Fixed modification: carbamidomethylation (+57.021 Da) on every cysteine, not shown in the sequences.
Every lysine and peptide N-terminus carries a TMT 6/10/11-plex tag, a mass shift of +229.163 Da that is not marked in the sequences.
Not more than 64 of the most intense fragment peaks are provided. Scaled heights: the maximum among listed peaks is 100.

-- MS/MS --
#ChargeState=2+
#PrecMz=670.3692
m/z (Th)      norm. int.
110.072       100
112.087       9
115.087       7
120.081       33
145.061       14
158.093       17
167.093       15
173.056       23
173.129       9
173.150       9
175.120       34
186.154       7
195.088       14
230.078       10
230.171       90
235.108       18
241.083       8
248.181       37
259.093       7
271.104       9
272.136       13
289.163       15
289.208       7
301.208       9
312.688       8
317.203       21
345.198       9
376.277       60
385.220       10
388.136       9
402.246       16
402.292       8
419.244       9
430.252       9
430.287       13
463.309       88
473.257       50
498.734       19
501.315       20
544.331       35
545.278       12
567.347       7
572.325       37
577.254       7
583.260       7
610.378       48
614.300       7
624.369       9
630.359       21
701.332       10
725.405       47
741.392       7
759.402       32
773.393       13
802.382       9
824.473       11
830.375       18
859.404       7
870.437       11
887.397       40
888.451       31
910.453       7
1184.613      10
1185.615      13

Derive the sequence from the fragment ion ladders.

The precursor has m/z 670.3692 and charge 2+, which gives a neutral mass of 1338.724 Da.

y-ion ladder, read starting at the C-terminus, from H2O plus a proton (19.018):
y1 376.277: +357.259 = K(+229.16)
y2 463.309: +87.032 = S
y ion 910.453: +447.144 = a gap (residues unknown)
MH+ - last y ion: 429.28 = tentatively L/I + S, or T + V, after taking off the terminal +229.16, order unknown

With a proton (1.007) as the starting point, the b ladder from the N-terminus reads:
b1 317.203: +316.196 = S with the terminal +229.16
b2 430.287: +113.084 = L/I
b3 544.331: +114.044 = N

Across the two ladders, b 544.331 to the complement of y 463.309: 333.10 = tentatively M(+15.99) + W, order unknown

From these steps alone: SLN<gap 333.10>SK. Any L could be I.

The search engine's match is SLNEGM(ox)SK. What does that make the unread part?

333.10: EGM(ox), 333.099 by calculation
Whole peptide: calculated 1338.722 Da, measured 1338.724.

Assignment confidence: almost certain, 99%
Explained peaks: 376.28 y1; 463.31 y2; 910.45 y6; 317.20 b1; 430.29 b2; 544.33 b3; 289.21 a1; 402.29 a2; 230.17 intact tag